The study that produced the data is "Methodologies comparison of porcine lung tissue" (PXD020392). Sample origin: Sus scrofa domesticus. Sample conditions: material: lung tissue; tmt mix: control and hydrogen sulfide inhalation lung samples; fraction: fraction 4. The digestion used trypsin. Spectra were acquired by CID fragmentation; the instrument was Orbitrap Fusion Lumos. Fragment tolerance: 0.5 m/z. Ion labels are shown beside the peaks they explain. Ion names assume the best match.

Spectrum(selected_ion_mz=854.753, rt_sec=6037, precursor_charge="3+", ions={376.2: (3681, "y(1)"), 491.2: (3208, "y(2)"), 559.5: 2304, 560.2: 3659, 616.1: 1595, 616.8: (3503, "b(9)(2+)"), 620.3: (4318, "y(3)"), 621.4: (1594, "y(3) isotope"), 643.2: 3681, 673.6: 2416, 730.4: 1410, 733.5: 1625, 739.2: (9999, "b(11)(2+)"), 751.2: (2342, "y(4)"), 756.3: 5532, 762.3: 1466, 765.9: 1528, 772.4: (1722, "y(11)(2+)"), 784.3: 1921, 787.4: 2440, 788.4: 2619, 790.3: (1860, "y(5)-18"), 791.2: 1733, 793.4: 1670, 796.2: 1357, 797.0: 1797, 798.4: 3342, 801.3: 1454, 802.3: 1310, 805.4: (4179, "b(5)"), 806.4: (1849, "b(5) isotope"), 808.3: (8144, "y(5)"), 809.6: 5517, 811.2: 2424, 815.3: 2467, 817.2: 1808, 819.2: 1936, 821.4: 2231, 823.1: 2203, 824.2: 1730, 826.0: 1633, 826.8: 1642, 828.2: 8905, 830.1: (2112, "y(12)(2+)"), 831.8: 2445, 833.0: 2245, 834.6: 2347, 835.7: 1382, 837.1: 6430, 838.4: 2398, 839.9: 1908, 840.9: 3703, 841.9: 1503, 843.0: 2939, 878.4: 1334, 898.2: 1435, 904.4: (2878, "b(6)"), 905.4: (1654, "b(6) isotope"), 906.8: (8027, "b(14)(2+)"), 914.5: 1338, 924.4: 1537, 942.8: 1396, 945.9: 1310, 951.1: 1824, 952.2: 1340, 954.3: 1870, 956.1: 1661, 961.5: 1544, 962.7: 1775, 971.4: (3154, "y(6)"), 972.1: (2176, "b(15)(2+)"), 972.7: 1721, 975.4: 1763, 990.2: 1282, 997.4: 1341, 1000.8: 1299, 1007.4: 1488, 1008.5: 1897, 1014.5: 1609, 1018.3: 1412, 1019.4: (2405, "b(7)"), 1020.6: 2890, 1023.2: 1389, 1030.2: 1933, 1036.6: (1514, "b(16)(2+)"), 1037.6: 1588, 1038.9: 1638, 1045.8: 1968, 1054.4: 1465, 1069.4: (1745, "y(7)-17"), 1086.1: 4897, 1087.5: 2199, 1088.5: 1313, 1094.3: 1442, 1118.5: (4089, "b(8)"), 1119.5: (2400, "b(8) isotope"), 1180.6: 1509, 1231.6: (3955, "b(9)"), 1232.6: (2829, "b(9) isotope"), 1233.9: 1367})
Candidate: [TMT6plex]-AEDFIVDVINMDYGMEDK[TMT6plex] (prob. 0.99)
Molecular formula: C107[13C]8H178N22[15N]2O37S2; Backbone bonds with an ion: 12 of 17; Neutral mass: 2561.237 Da